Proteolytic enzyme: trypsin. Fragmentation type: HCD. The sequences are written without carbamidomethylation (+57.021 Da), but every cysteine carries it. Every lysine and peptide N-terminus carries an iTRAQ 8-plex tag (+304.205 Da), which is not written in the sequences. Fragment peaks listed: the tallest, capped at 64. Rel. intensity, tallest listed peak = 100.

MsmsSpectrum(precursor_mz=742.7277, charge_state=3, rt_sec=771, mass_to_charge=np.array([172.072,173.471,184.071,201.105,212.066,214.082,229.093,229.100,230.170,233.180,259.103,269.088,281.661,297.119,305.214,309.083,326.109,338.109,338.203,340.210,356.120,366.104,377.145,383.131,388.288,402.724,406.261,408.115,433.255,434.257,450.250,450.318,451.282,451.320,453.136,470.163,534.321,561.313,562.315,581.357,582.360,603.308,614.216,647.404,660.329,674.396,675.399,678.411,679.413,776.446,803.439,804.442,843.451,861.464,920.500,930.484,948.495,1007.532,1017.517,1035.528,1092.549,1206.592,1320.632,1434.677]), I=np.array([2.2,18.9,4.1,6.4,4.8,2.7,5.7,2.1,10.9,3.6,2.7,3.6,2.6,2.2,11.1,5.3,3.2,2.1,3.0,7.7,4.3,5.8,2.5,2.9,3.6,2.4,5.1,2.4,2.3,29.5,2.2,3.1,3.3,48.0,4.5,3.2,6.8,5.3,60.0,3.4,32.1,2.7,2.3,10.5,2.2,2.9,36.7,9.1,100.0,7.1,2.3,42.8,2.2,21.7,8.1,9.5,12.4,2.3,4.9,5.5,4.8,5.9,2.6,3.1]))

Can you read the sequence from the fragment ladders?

Precursor m/z = 742.7277, charge = 3+, neutral mass = 2225.161 Da.

y series read C-terminus first; origin at water plus a proton (19.018):
y1 451.320: +432.302 = K(+304.21)
y2 582.360: +131.040 = M
y3 679.413: +97.053 = P
Gap from the last y ion to MH+: 1546.76 = a gap of unknown composition

b fragments, read from the N-terminus, starting with one proton (1.007):
b1 434.257: +433.250 = E with the terminal +304.21
b2 562.315: +128.058 = Q
b3 675.399: +113.084 = L/I
b4 804.442: +129.043 = E
b5 861.464: +57.022 = G
b6 948.495: +87.031 = S
b7 1035.528: +87.033 = S
b8 1092.549: +57.021 = G
b9 1206.592: +114.043 = N
b10 1320.632: +114.040 = N
b11 1434.677: +114.045 = N

Across the two ladders, b 1434.677 to the complement of y 679.413: 113.09 = L/I

The peptide comes out as EQLEGSSGNNNIPMK, calculated mass 2225.157 Da. The steps do not tell L from I, so the letters chosen there are not shown by the ladders.

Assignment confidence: high
Assignments: y3 679.413 | b2 562.315 | y1 451.320 | b4 804.442 | b3 675.399 | y2 582.360 | b1 434.257 | b5 861.464 | b6 948.495 | intact tag 305.214 | a3 647.404 | b6-H2O 930.484 | a6 920.500 | y3²⁺ 340.210 | a4 776.446 | a2 534.321 | int(PM-CO) 201.105 | b9 1206.592 | int(NN) 229.093 | b7 1035.528 | a1 406.261 | b7-H2O 1017.517 | b8 1092.549 | b11 1434.677 | int(SGN) 259.103 | b10 1320.632 | a7 1007.532 | b5-H2O 843.451 | int(GN) 172.072 | int(PM) 229.100